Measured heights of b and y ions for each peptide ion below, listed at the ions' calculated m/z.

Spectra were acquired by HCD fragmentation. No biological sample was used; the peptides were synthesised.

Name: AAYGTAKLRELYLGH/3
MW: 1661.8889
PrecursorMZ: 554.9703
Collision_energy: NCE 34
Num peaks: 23
143.081 230 b2
156.077 999 y1
213.098 599 y2
306.145 30 b3
326.182 150 y3
363.166 20 b4
444.240 10 y7(2+)
489.246 70 y4
500.782 30 y8(2+)
531.291 90 b10(2+)
564.830 70 y9(2+)
600.348 120 y10(2+)
602.330 20 y5
650.872 120 y11(2+)
669.364 10 b12(2+)
679.383 460 y12(2+)
731.372 10 y6
760.915 260 y13(2+)
796.433 40 y14(2+)
887.473 20 y7
1000.557 40 y8
1128.652 20 y9
1199.690 10 y10

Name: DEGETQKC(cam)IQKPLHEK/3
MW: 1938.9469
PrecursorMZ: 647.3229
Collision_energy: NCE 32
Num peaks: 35
147.113 134 y1
245.077 573 b2
276.155 146 y2
302.098 244 b3
312.179 24 y5(2+)
376.227 37 y6(2+)
413.214 195 y3
431.141 73 b4
474.690 24 b8(2+)
496.798 12 y8(2+)
526.298 49 y4
532.189 37 b5
576.813 97 y9(2+)
595.261 12 b10(2+)
623.351 804 y5
640.861 207 y10(2+)
660.247 24 b6
704.890 97 y11(2+)
707.835 12 b12(2+)
751.446 231 y6
755.414 500 y12(2+)
764.377 61 b13(2+)
788.342 24 b7
819.935 110 y13(2+)
832.907 110 b14(2+)
848.446 999 y14(2+)
879.505 110 y7
897.428 73 b15(2+)
912.967 12 y15(2+)
948.373 110 b8
992.589 85 y8
1061.457 61 b9
1152.619 158 y9
1189.515 49 b10
1280.714 49 y10

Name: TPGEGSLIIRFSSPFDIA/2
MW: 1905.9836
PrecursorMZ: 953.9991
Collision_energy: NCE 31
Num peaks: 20
199.108 233 b2
203.139 100 y2
256.129 183 b3
318.166 83 y3
385.172 400 b4
562.287 383 y5
642.309 183 b7
673.359 83 b13(2+)
755.393 200 b8
852.933 999 b16(2+)
903.475 117 y17(2+)
909.475 216 b17(2+)
1024.579 133 b10
1039.521 250 y9
1152.605 350 y10
1171.647 133 b11
1258.679 166 b12
1265.689 266 y11
1345.711 350 b13
1522.826 216 y14

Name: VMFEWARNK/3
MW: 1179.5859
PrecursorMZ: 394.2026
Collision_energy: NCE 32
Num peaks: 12
147.113 60 y1
231.116 100 b2
261.156 50 y2
337.690 170 y5(2+)
402.212 100 y6(2+)
417.257 110 y3
475.746 270 y7(2+)
488.294 460 y4
541.266 70 y8(2+)
674.373 999 y5
803.416 549 y6
950.484 160 y7

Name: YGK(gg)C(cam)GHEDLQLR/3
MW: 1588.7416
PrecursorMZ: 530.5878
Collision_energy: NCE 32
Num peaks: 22
175.119 150 y1
221.092 130 b2
288.203 70 y2
409.174 50 b6(2+)
416.262 120 y3
455.741 150 y7(2+)
463.230 80 b3
473.695 20 b7(2+)
484.251 100 y8(2+)
529.346 330 y4
564.267 609 y9(2+)
587.751 10 b9(2+)
623.261 20 b4
644.373 360 y5
680.282 20 b5
685.336 919 y10(2+)
713.846 999 y11(2+)
773.415 460 y6
817.341 20 b6
910.474 100 y7
967.496 210 y8
1127.526 170 y9

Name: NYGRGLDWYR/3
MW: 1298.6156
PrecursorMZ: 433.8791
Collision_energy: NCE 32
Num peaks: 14
175.119 360 y1
262.634 20 y3(2+)
278.114 20 b2
320.148 10 y4(2+)
338.182 619 y2
483.251 40 y7(2+)
511.762 999 y8(2+)
524.262 699 y3
563.259 10 b9(2+)
593.294 420 y9(2+)
639.289 280 y4
752.373 20 y5
776.369 20 b7
809.394 110 y6